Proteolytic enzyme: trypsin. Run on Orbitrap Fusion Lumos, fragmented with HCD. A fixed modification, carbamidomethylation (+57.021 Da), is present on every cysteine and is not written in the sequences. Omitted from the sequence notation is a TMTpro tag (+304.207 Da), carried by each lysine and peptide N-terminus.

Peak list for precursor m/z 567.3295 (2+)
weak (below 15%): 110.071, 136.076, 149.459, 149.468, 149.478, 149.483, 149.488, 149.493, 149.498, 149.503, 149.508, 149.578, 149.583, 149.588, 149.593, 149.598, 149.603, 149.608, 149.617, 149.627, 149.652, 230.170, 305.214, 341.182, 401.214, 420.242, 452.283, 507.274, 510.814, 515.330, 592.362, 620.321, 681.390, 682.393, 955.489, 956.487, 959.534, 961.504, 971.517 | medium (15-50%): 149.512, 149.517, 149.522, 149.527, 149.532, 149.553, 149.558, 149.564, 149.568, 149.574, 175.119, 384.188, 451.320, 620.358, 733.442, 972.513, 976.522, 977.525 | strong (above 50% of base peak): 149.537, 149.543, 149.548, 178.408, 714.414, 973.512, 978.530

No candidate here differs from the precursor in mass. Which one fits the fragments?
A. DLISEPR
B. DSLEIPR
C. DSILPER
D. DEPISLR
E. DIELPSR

C; DSILPER.

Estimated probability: 95%
Explained peaks:
y6: 714.414
y1: 175.119
b4: 733.442
y3-17: 384.188
b3: 620.358
b1: 420.242
y3: 401.214
whole tag: 305.214
b6: 959.534
b2: 507.274
a3: 592.362